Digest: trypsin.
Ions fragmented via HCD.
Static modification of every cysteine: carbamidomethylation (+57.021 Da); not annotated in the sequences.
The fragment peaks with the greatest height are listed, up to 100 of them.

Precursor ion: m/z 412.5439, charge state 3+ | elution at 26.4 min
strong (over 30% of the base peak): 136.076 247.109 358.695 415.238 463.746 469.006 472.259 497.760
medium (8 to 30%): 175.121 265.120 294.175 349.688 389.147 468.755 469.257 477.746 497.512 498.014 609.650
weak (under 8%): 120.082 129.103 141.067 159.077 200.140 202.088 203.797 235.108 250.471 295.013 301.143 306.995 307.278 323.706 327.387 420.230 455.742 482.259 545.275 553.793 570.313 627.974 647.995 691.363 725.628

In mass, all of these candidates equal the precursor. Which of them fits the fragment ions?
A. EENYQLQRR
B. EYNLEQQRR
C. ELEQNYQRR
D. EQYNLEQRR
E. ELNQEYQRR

B fits best. How many b and y ions match? 2 for A, 6 for B, 2 for C, 2 for D and 2 for E.

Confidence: 99%
Peak labels: 472.26 y7^2+ | 463.75 y7-NH3^2+ | 415.24 y6^2+ | 358.70 y5^2+ | 136.08 immonium Y | 294.18 y4^2+ | 265.12 a2 | 175.12 y1 | 349.69 y5-H2O^2+ | 389.15 b3-H2O | 553.79 y8^2+ | 570.31 y4-NH3 | 545.28 y8-NH3^2+